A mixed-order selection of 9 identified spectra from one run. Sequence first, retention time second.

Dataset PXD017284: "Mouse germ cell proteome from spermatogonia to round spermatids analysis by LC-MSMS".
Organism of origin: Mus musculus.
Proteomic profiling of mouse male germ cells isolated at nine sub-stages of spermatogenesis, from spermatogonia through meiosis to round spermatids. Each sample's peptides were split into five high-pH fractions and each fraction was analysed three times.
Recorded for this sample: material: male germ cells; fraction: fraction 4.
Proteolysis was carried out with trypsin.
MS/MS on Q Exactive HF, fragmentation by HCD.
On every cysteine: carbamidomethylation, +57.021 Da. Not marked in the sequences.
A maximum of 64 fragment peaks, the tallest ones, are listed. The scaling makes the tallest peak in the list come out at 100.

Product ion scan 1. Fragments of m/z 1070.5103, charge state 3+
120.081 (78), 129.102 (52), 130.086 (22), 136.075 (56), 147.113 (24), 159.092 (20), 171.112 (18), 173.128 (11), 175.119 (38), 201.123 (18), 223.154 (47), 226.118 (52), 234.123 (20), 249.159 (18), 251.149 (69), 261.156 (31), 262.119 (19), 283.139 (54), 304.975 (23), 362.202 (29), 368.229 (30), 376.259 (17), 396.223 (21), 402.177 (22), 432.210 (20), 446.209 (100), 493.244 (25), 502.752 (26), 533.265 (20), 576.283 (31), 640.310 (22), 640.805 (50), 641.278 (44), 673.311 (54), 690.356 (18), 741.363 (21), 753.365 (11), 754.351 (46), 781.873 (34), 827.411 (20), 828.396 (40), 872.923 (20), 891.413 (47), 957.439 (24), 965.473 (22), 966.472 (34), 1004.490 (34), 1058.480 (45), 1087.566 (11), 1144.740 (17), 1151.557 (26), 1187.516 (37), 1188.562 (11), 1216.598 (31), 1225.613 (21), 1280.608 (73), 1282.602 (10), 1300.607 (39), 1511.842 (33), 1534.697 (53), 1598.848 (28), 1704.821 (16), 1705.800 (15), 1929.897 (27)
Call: HLQM[Oxidation]DIHIFEPQGISFLETESTFMTNK
ID confidence: 99%
Ions assigned:
120.081 78 imm(F)
129.102 52 y1-H2O
130.086 22 y1-NH3
136.075 56 unknown
147.113 24 y1
159.092 20 unknown
171.112 18 internal-GI
173.128 11 internal-IS-CO
175.119 38 unknown
201.123 18 internal-IS
223.154 47 a2
226.118 52 internal-PQ
234.123 20 unknown
249.159 18 unknown
251.149 69 b2
261.156 31 y2
262.119 19 unknown
283.139 54 internal-PQG
304.975 23 unknown
362.202 29 y3
368.229 30 unknown
376.259 17 unknown
396.223 21 internal-PQGI
402.177 22 unknown
432.210 20 unknown
446.209 100 b7++
493.244 25 y4
502.752 26 b8++
533.265 20 unknown
576.283 31 b9++
640.310 22 y5
640.805 50 b10++
641.278 44 b5
673.311 54 unknown
690.356 18 b6-CH4SO
741.363 21 y6
753.365 11 b12++
754.351 46 b6
781.873 34 b13++
827.411 20 b7-CH4SO
828.396 40 y7
872.923 20 b15-H2O++
891.413 47 b7
957.439 24 y8
965.473 22 y17++
966.472 34 unknown
1004.490 34 b8
1058.480 45 y9
1087.566 11 b9-CH4SO
1144.740 17 unknown
1151.557 26 b9
1187.516 37 y10
1188.562 11 unknown
1216.598 31 unknown
1225.613 21 unknown
1280.608 73 b10
1282.602 10 y11-H2O
1300.607 39 y11
1511.842 33 unknown
1534.697 53 y13
1598.848 28 unknown
1704.821 16 y15
1705.800 15 unknown
1929.897 27 y17
tR = 80.3 min

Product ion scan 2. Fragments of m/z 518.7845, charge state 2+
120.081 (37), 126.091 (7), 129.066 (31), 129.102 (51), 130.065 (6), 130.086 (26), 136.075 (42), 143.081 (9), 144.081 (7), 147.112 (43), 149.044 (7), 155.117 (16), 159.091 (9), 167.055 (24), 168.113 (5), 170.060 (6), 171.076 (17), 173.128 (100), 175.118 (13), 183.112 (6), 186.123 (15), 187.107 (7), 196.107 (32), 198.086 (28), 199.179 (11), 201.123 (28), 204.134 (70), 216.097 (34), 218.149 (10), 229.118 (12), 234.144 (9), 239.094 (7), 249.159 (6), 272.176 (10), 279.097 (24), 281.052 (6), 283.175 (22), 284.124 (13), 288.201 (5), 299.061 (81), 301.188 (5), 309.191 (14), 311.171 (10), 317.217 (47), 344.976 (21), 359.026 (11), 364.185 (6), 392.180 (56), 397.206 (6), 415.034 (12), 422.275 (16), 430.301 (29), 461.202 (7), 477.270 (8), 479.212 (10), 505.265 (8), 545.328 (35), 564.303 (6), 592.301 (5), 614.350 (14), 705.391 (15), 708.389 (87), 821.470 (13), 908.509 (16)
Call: GASLYDLLGK
ID confidence: 99%
Ions assigned:
120.081 37 unknown
126.091 7 unknown
129.066 31 b2
129.102 51 y1-H2O
130.065 6 unknown
130.086 26 y1-NH3
136.075 42 imm(Y)
143.081 9 unknown
144.081 7 unknown
147.112 43 y1
149.044 7 unknown
155.117 16 unknown
159.091 9 unknown
167.055 24 unknown
168.113 5 unknown
170.060 6 unknown
171.076 17 unknown
173.128 100 unknown
175.118 13 unknown
183.112 6 unknown
186.123 15 y2-H2O
187.107 7 y2-NH3
196.107 32 unknown
198.086 28 b3-H2O
199.179 11 unknown
201.123 28 unknown
204.134 70 y2
216.097 34 b3
218.149 10 unknown
229.118 12 unknown
234.144 9 unknown
239.094 7 unknown
249.159 6 unknown
272.176 10 unknown
279.097 24 unknown
281.052 6 unknown
283.175 22 unknown
284.124 13 unknown
288.201 5 unknown
299.061 81 unknown
301.188 5 unknown
309.191 14 unknown
311.171 10 b4-H2O
317.217 47 y3
344.976 21 unknown
359.026 11 unknown
364.185 6 internal-SLY
392.180 56 internal-LYD
397.206 6 unknown
415.034 12 unknown
422.275 16 unknown
430.301 29 y4
461.202 7 unknown
477.270 8 unknown
479.212 10 internal-SLYD
505.265 8 internal-LYDL
545.328 35 y5
564.303 6 unknown
592.301 5 unknown
614.350 14 unknown
705.391 15 unknown
708.389 87 y6
821.470 13 y7
908.509 16 y8
tR = 71.2 min

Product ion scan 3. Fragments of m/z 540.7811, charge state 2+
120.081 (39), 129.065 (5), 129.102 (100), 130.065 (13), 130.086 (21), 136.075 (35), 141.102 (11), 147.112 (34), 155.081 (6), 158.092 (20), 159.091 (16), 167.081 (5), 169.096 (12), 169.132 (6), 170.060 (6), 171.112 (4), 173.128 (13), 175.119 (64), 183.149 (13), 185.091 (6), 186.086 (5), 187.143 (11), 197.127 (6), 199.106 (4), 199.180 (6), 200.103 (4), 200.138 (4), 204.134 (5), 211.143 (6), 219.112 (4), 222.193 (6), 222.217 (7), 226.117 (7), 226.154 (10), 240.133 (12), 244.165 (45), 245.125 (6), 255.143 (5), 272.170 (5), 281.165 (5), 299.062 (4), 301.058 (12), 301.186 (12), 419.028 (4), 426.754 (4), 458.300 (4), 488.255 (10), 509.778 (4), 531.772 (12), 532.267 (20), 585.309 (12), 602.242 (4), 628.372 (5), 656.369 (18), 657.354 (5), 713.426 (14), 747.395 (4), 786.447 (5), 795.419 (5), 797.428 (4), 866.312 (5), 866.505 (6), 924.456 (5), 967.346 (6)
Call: RELWAYSR
ID confidence: 98%
Ions assigned:
120.081 39 unknown
129.065 5 unknown
129.102 100 unknown
130.065 13 unknown
130.086 21 unknown
136.075 35 imm(Y)
141.102 11 unknown
147.112 34 unknown
155.081 6 unknown
158.092 20 y1-NH3
159.091 16 imm(W)
167.081 5 unknown
169.096 12 unknown
169.132 6 unknown
170.060 6 unknown
171.112 4 unknown
173.128 13 unknown
175.119 64 y1
183.149 13 unknown
185.091 6 unknown
186.086 5 unknown
187.143 11 unknown
197.127 6 unknown
199.106 4 unknown
199.180 6 unknown
200.103 4 unknown
200.138 4 unknown
204.134 5 unknown
211.143 6 unknown
219.112 4 unknown
222.193 6 unknown
222.217 7 unknown
226.117 7 unknown
226.154 10 unknown
240.133 12 unknown
244.165 45 unknown
245.125 6 y2-NH3
255.143 5 unknown
272.170 5 unknown
281.165 5 unknown
299.062 4 unknown
301.058 12 unknown
301.186 12 unknown
419.028 4 unknown
426.754 4 unknown
458.300 4 unknown
488.255 10 unknown
509.778 4 unknown
531.772 12 precursor-H2O++
532.267 20 precursor-NH3++
585.309 12 b4
602.242 4 unknown
628.372 5 unknown
656.369 18 unknown
657.354 5 unknown
713.426 14 unknown
747.395 4 unknown
786.447 5 unknown
795.419 5 y6
797.428 4 unknown
866.312 5 unknown
866.505 6 unknown
924.456 5 y7
967.346 6 unknown
tR = 39.0 min

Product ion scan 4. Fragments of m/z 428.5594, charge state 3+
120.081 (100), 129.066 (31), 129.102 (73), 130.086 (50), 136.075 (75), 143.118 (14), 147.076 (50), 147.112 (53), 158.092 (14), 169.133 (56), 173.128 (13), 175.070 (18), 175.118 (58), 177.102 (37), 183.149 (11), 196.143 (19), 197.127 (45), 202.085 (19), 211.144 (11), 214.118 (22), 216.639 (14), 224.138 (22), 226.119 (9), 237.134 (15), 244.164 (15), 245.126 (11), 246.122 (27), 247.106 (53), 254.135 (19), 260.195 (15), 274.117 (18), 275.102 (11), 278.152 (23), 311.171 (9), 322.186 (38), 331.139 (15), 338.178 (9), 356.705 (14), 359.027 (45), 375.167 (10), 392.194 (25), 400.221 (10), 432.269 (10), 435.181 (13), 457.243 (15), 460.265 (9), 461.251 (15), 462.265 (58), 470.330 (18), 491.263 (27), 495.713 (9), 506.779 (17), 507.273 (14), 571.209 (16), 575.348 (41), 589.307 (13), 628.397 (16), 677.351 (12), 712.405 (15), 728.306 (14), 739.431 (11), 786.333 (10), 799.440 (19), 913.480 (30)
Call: SSPVNSHLSLSR
ID confidence: 99%
Ions assigned:
120.081 100 unknown
129.066 31 unknown
129.102 73 unknown
130.086 50 unknown
136.075 75 unknown
143.118 14 unknown
147.076 50 a2
147.112 53 unknown
158.092 14 y1-NH3
169.133 56 unknown
173.128 13 unknown
175.070 18 b2
175.118 58 y1
177.102 37 unknown
183.149 11 unknown
196.143 19 unknown
197.127 45 unknown
202.085 19 unknown
211.144 11 unknown
214.118 22 unknown
216.639 14 unknown
224.138 22 unknown
226.119 9 unknown
237.134 15 unknown
244.164 15 unknown
245.126 11 y2-NH3
246.122 27 unknown
247.106 53 unknown
254.135 19 unknown
260.195 15 unknown
274.117 18 unknown
275.102 11 unknown
278.152 23 unknown
311.171 9 internal-PVN
322.186 38 unknown
331.139 15 unknown
338.178 9 internal-SHL
356.705 14 y6++
359.027 45 unknown
375.167 10 unknown
392.194 25 unknown
400.221 10 y7++
432.269 10 unknown
435.181 13 unknown
457.243 15 y8++
460.265 9 unknown
461.251 15 unknown
462.265 58 y4
470.330 18 unknown
491.263 27 unknown
495.713 9 unknown
506.779 17 y9++
507.273 14 unknown
571.209 16 unknown
575.348 41 y5
589.307 13 unknown
628.397 16 unknown
677.351 12 unknown
712.405 15 y6
728.306 14 unknown
739.431 11 unknown
786.333 10 unknown
799.440 19 y7
913.480 30 y8
tR = 31.0 min

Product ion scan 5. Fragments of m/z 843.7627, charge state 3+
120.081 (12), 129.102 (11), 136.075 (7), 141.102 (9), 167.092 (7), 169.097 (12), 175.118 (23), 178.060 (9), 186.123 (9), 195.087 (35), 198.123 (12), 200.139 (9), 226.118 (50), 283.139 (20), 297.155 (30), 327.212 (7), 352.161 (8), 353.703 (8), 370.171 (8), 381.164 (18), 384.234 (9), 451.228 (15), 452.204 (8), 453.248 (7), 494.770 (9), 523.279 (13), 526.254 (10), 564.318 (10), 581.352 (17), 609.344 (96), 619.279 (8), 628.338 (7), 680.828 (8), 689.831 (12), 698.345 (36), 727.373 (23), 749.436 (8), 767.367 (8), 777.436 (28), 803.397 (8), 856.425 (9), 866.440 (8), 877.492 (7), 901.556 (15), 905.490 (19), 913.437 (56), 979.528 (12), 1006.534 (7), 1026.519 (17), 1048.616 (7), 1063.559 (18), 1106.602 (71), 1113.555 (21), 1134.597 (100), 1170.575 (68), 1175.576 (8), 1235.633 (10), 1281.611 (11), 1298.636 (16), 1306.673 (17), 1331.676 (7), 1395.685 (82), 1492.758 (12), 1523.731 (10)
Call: RVAGPQPAQTGAPQGSLGEYLFER
ID confidence: 99%
Ions assigned:
120.081 12 b2-NH3++
129.102 11 unknown
136.075 7 imm(Y)
141.102 9 internal-PA-CO
167.092 7 unknown
169.097 12 internal-PA
175.118 23 y1
178.060 9 unknown
186.123 9 unknown
195.087 35 unknown
198.123 12 unknown
200.139 9 unknown
226.118 50 y3++
283.139 20 internal-GPQ
297.155 30 internal-QPA
327.212 7 b3
352.161 8 unknown
353.703 8 b7++
370.171 8 internal-PQGS
381.164 18 unknown
384.234 9 b4
451.228 15 y3
452.204 8 unknown
453.248 7 b9++
494.770 9 b10-H2O++
523.279 13 b11-H2O++
526.254 10 unknown
564.318 10 unknown
581.352 17 a6
609.344 96 b6
619.279 8 unknown
628.338 7 unknown
680.828 8 unknown
689.831 12 y12-NH3++
698.345 36 y12++
727.373 23 y5
749.436 8 a8
767.367 8 unknown
777.436 28 b8
803.397 8 unknown
856.425 9 y6
866.440 8 unknown
877.492 7 a9
901.556 15 unknown
905.490 19 b9
913.437 56 y7
979.528 12 unknown
1006.534 7 b10
1026.519 17 y8
1048.616 7 unknown
1063.559 18 b11
1106.602 71 a12
1113.555 21 y9
1134.597 100 b12
1170.575 68 y10
1175.576 8 unknown
1235.633 10 unknown
1281.611 11 y11-NH3
1298.636 16 y11
1306.673 17 unknown
1331.676 7 unknown
1395.685 82 y12
1492.758 12 unknown
1523.731 10 y14
Looks chimeric with: NIGAGVMQIAISQDNR (2+, m/z 843.93): y5 619.279; y7 803.397; y10 1175.576; y12 1331.676
tR = 65.2 min

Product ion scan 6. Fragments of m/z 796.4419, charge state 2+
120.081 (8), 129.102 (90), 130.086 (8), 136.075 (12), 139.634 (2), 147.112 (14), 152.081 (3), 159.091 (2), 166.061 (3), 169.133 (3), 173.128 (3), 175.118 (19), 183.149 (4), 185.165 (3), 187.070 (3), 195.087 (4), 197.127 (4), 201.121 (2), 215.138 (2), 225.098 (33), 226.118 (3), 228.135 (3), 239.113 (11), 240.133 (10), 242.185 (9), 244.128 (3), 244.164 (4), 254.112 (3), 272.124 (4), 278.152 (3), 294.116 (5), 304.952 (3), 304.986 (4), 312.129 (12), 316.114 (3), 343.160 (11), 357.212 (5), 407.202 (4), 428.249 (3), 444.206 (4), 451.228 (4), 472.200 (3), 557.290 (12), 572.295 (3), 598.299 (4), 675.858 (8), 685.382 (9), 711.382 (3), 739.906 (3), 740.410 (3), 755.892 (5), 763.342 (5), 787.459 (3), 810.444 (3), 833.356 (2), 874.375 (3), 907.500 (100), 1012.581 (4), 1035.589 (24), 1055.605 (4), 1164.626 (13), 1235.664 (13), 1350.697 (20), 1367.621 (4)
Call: LKDAEKPVLFFER
ID confidence: 99%
Ions assigned:
120.081 8 imm(F)
129.102 90 unknown
130.086 8 unknown
136.075 12 unknown
139.634 2 unknown
147.112 14 unknown
152.081 3 unknown
159.091 2 unknown
166.061 3 unknown
169.133 3 internal-PV-CO
173.128 3 unknown
175.118 19 y1
183.149 4 unknown
185.165 3 unknown
187.070 3 internal-DA
195.087 4 unknown
197.127 4 internal-PV
201.121 2 unknown
215.138 2 unknown
225.098 33 unknown
226.118 3 unknown
228.135 3 unknown
239.113 11 unknown
240.133 10 unknown
242.185 9 b2
244.128 3 internal-KD
244.164 4 unknown
254.112 3 unknown
272.124 4 unknown
278.152 3 unknown
294.116 5 unknown
304.952 3 unknown
304.986 4 unknown
312.129 12 unknown
316.114 3 internal-DAE
343.160 11 unknown
357.212 5 b3
407.202 4 unknown
428.249 3 b4
444.206 4 internal-KDAE
451.228 4 y3
472.200 3 unknown
557.290 12 b5
572.295 3 unknown
598.299 4 y4
675.858 8 y11++
685.382 9 b6
711.382 3 y5
739.906 3 y12++
740.410 3 y12++ 13C
755.892 5 unknown
763.342 5 unknown
787.459 3 unknown
810.444 3 y6
833.356 2 unknown
874.375 3 unknown
907.500 100 y7
1012.581 4 unknown
1035.589 24 y8
1055.605 4 unknown
1164.626 13 y9
1235.664 13 y10
1350.697 20 y11
1367.621 4 unknown
tR = 53.1 min

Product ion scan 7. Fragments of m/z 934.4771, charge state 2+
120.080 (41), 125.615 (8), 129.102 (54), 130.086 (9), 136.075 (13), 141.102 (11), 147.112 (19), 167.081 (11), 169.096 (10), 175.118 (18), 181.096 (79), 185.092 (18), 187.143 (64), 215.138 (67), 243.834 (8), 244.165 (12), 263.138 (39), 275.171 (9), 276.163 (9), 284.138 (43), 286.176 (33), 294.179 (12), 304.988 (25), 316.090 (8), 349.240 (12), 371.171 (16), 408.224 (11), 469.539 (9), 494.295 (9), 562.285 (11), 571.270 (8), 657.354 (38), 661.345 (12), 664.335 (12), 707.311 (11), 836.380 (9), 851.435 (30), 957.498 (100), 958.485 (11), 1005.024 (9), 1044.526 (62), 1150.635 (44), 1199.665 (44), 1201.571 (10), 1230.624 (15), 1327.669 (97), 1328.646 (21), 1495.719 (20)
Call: TLASPAPWSPANLEASGAK
ID confidence: 99%
Ions assigned:
120.080 41 unknown
125.615 8 unknown
129.102 54 y1-H2O
130.086 9 y1-NH3
136.075 13 unknown
141.102 11 internal-PA-CO
147.112 19 y1
167.081 11 internal-SP-H2O
169.096 10 internal-PA
175.118 18 unknown
181.096 79 unknown
185.092 18 internal-SP
187.143 64 a2
215.138 67 b2
243.834 8 unknown
244.165 12 unknown
263.138 39 unknown
275.171 9 y3
276.163 9 unknown
284.138 43 internal-PW
286.176 33 b3
294.179 12 unknown
304.988 25 unknown
316.090 8 unknown
349.240 12 unknown
371.171 16 internal-PWS
408.224 11 unknown
469.539 9 unknown
494.295 9 unknown
562.285 11 y6
571.270 8 unknown
657.354 38 y7-H2O
661.345 12 unknown
664.335 12 y13++
707.311 11 unknown
836.380 9 unknown
851.435 30 unknown
957.498 100 y10
958.485 11 unknown
1005.024 9 unknown
1044.526 62 y11
1150.635 44 unknown
1199.665 44 unknown
1201.571 10 unknown
1230.624 15 y12
1327.669 97 y13
1328.646 21 unknown
1495.719 20 unknown
tR = 64.7 min

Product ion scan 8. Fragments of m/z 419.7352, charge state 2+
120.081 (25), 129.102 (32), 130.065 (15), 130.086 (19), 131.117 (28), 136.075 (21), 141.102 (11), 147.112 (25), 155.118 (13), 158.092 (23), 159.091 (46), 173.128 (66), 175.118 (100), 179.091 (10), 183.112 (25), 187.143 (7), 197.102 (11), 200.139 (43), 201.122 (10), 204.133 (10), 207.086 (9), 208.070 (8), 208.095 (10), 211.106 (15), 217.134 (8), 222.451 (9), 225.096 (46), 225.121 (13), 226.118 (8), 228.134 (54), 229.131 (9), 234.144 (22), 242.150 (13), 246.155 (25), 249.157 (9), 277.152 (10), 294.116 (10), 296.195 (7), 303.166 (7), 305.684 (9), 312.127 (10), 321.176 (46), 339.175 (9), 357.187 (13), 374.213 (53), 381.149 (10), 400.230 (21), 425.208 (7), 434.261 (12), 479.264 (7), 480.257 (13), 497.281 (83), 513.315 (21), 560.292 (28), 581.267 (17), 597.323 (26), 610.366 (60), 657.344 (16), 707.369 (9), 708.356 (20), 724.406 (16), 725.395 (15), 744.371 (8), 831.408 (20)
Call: LQYLSSK
ID confidence: 99%
Ions assigned:
120.081 25 unknown
129.102 32 y1-H2O
130.065 15 unknown
130.086 19 y1-NH3
131.117 28 unknown
136.075 21 imm(Y)
141.102 11 unknown
147.112 25 y1
155.118 13 unknown
158.092 23 unknown
159.091 46 unknown
173.128 66 unknown
175.118 100 unknown
179.091 10 unknown
183.112 25 unknown
187.143 7 unknown
197.102 11 unknown
200.139 43 unknown
201.122 10 unknown
204.133 10 unknown
207.086 9 unknown
208.070 8 unknown
208.095 10 unknown
211.106 15 unknown
217.134 8 unknown
222.451 9 unknown
225.096 46 unknown
225.121 13 b2-NH3
226.118 8 unknown
228.134 54 unknown
229.131 9 unknown
234.144 22 y2
242.150 13 b2
246.155 25 unknown
249.157 9 unknown
277.152 10 unknown
294.116 10 unknown
296.195 7 unknown
303.166 7 y3-H2O
305.684 9 unknown
312.127 10 unknown
321.176 46 y3
339.175 9 unknown
357.187 13 unknown
374.213 53 unknown
381.149 10 unknown
400.230 21 unknown
425.208 7 unknown
434.261 12 y4
479.264 7 unknown
480.257 13 unknown
497.281 83 unknown
513.315 21 unknown
560.292 28 unknown
581.267 17 unknown
597.323 26 y5
610.366 60 unknown
657.344 16 unknown
707.369 9 y6-H2O
708.356 20 y6-NH3
724.406 16 unknown
725.395 15 unknown
744.371 8 unknown
831.408 20 unknown
tR = 27.6 min

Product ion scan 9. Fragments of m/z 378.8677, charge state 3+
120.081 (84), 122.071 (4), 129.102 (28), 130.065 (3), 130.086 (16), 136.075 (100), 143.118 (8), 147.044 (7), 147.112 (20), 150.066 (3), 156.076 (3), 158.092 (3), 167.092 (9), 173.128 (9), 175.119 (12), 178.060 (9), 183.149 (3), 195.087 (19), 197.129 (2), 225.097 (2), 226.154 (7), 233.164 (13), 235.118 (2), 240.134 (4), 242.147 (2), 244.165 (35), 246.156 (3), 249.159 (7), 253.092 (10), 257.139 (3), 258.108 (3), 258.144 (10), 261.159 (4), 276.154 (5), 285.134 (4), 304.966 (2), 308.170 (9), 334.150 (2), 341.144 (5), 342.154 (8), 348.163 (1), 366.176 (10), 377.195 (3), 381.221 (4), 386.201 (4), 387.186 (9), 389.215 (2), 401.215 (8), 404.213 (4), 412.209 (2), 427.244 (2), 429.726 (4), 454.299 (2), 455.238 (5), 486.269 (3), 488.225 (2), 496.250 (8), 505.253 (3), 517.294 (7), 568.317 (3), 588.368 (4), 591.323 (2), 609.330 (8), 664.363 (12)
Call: YLGHFLQEK
ID confidence: 99%
Ions assigned:
120.081 84 imm(F)
122.071 4 unknown
129.102 28 y1-H2O
130.065 3 unknown
130.086 16 y1-NH3
136.075 100 imm(Y)
143.118 8 unknown
147.044 7 unknown
147.112 20 y1
150.066 3 unknown
156.076 3 unknown
158.092 3 unknown
167.092 9 internal-GH-CO
173.128 9 unknown
175.119 12 unknown
178.060 9 unknown
183.149 3 unknown
195.087 19 internal-GH
197.129 2 unknown
225.097 2 unknown
226.154 7 unknown
233.164 13 internal-FL-CO
235.118 2 unknown
240.134 4 unknown
242.147 2 unknown
244.165 35 unknown
246.156 3 unknown
249.159 7 a2
253.092 10 unknown
257.139 3 internal-HF-CO
258.108 3 internal-QE
258.144 10 y2-H2O
261.159 4 internal-FL
276.154 5 y2
285.134 4 internal-HF
304.966 2 unknown
308.170 9 internal-LGH
334.150 2 unknown
341.144 5 unknown
342.154 8 internal-GHF
348.163 1 unknown
366.176 10 unknown
377.195 3 unknown
381.221 4 unknown
386.201 4 y3-H2O
387.186 9 y3-NH3
389.215 2 internal-FLQ
401.215 8 y6++
404.213 4 y3
412.209 2 unknown
427.244 2 unknown
429.726 4 y7++
454.299 2 unknown
455.238 5 internal-LGHF
486.269 3 y8++
488.225 2 unknown
496.250 8 unknown
505.253 3 unknown
517.294 7 y4
568.317 3 unknown
588.368 4 unknown
591.323 2 unknown
609.330 8 unknown
664.363 12 y5
tR = 41.7 min